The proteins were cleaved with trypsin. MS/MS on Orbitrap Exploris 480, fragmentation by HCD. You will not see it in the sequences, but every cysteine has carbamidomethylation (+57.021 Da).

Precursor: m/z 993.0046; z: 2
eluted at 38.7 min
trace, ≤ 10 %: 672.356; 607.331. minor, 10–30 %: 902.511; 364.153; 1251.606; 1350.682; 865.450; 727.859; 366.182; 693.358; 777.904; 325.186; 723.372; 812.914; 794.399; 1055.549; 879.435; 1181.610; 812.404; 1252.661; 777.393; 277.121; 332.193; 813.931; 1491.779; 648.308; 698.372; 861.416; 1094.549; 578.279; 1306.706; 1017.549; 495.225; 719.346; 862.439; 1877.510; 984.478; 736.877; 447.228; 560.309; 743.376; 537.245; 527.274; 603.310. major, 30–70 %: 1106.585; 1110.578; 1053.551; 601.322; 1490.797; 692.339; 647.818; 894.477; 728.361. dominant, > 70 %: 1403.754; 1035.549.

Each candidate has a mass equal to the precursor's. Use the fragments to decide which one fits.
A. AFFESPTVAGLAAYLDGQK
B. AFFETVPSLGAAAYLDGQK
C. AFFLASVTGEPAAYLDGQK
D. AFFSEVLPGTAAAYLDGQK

The answer is A. Ion types: b and y; matched: 14 for A, 11 for B, 8 for C and 9 for D.

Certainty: 99%
Fragment annotation: 1403.754: y14, 1035.549: y10, 1106.585: y11, 1490.797: y15, 364.153: int FES, 865.450: y8, 366.182: b3, 723.372: y6, 794.399: y7, 879.435: b8, 777.393: y7-NH3, 332.193: y3, 861.416: b8-H2O, 1306.706: y13, 1017.549: y10-H2O, 495.225: b4, 984.478: prec-NH3(2+), 447.228: y4, 560.309: y5